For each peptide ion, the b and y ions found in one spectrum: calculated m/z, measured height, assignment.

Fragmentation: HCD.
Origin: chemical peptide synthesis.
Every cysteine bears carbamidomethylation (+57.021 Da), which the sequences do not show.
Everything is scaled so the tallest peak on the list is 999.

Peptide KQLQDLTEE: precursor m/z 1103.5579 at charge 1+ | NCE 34
148.060	20	y(1)
257.161	310	b(2)
277.103	80	y(2)
370.245	470	b(3)
378.151	100	y(3)
491.235	50	y(4)
498.303	300	b(4)
606.262	50	y(5)
613.330	999	b(5)
726.414	549	b(6)
734.320	90	y(6)
827.462	340	b(7)
847.404	80	y(7)
956.505	320	b(8)

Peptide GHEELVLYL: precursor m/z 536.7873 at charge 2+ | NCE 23
132.102	190	y(1)
295.165	629	y(2)
333.166	20	b(6)^2+
389.708	130	b(7)^2+
408.249	60	y(3)
453.173	20	b(4)
471.240	110	b(8)^2+
566.257	70	b(5)
665.325	400	b(6)
778.409	999	b(7)
941.473	230	b(8)

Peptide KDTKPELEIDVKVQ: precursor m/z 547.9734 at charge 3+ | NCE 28
147.076	620	y(1)
244.129	138	b(2)
246.145	310	y(2)
345.177	69	b(3)
350.187	34	b(6)^2+
351.213	138	y(6)^2+
374.240	241	y(3)
406.729	276	b(7)^2+
415.735	34	y(7)^2+
471.251	551	b(8)^2+
472.277	69	y(8)^2+
473.308	448	y(4)
527.793	310	b(9)^2+
585.306	654	b(10)^2+
588.335	861	y(5)
634.840	207	b(11)^2+
649.372	103	y(11)^2+
698.888	172	b(12)^2+
699.367	241	b(6)
699.896	310	y(12)^2+
701.419	586	y(6)
748.422	448	b(13)^2+
757.409	999	y(13)^2+
812.451	138	b(7)
830.462	207	y(7)
941.494	172	b(8)
943.546	69	y(8)
1169.641	103	y(10)
1268.673	69	b(11)

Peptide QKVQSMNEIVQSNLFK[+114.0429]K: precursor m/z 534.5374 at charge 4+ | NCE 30
147.113	300	y(1)
356.229	120	b(3)
389.251	529	y(2)
473.227	460	b(8)^2+
489.772	70	y(7)^2+
529.769	200	b(9)^2+
536.319	999	y(3)
539.306	150	y(8)^2+
571.320	70	b(5)
579.303	70	b(10)^2+
649.403	320	y(4)
660.370	140	y(10)^2+
702.360	90	b(6)
763.446	360	y(5)
850.478	799	y(6)
945.446	270	b(8)
978.537	270	y(7)
1058.530	80	b(9)
1077.605	180	y(8)

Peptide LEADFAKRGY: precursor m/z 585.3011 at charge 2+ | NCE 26
182.081	222	y(1)
243.134	555	b(2)
429.198	111	b(4)
464.238	999	y(8)^2+
523.299	222	y(4)
528.759	555	y(9)^2+
594.336	333	y(5)
741.404	333	y(6)
856.431	333	y(7)
927.468	999	y(8)
1056.511	111	y(9)

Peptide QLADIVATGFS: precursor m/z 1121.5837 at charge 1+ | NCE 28
242.150	300	b(2)
313.187	180	b(3)
411.187	829	y(4)
428.214	969	b(4)
482.225	90	y(5)
541.298	999	b(5)
581.293	240	y(6)
640.366	949	b(6)
694.377	360	y(7)
711.404	519	b(7)
812.451	330	b(8)
869.473	260	b(9)
1016.541	240	b(10)

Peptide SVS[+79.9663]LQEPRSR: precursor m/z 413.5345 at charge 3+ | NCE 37
175.119	310	y(1)
187.108	130	b(2)
258.156	999	y(4)^2+
262.151	120	y(2)
322.677	70	y(5)^2+
386.707	250	y(6)^2+
443.249	340	y(7)^2+
515.305	230	y(4)
644.347	60	y(5)
772.406	50	y(6)

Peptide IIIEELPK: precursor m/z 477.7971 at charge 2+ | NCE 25
227.175	310	b(2)
244.166	120	y(2)
340.259	10	b(3)
357.250	20	y(3)
364.713	40	y(6)^2+
421.255	20	y(7)^2+
486.292	40	y(4)
598.345	10	b(5)
615.335	130	y(5)
728.419	999	y(6)
841.503	140	y(7)

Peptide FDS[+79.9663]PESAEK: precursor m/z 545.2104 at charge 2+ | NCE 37
147.113	430	y(1)
263.103	380	b(2)
276.155	200	y(2)
330.664	360	y(6)^2+
347.193	240	y(3)
430.101	140	b(3)
434.225	889	y(4)
563.267	360	y(5)
660.320	999	y(6)
942.345	90	y(8)

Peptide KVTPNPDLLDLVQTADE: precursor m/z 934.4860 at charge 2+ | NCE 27
148.060	220	y(1)
228.171	100	b(2)
263.087	999	y(2)
329.218	500	b(3)
334.124	220	y(3)
435.172	789	y(4)
489.785	40	b(9)^2+
540.314	500	b(5)
547.298	340	b(10)^2+
563.231	959	y(5)
603.840	709	b(11)^2+
653.374	450	b(12)^2+
662.299	150	y(6)
717.404	340	b(13)^2+
752.394	180	b(7)
767.927	699	b(14)^2+
775.383	50	y(7)
803.446	270	b(15)^2+
860.959	160	b(16)^2+
865.478	440	b(8)
890.410	50	y(8)
978.562	509	b(9)
1003.494	70	y(9)
1093.589	529	b(10)
1206.673	609	b(11)
1305.741	999	b(12)
1328.658	50	y(12)
1433.800	320	b(13)
1539.754	40	y(14)

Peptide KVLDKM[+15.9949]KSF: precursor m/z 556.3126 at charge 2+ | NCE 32
166.086	197	y(1)
228.171	262	b(2)
253.118	328	y(2)
341.255	115	b(3)
381.213	164	y(3)
430.257	393	b(7)^2+
442.731	131	y(7)^2+
456.282	262	b(4)
473.773	442	b(8)^2+
492.265	131	y(8)^2+
528.249	115	y(4)
584.377	98	b(5)
656.344	311	y(5)
731.412	147	b(6)
771.371	393	y(6)
859.507	115	b(7)
884.455	999	y(7)
983.523	377	y(8)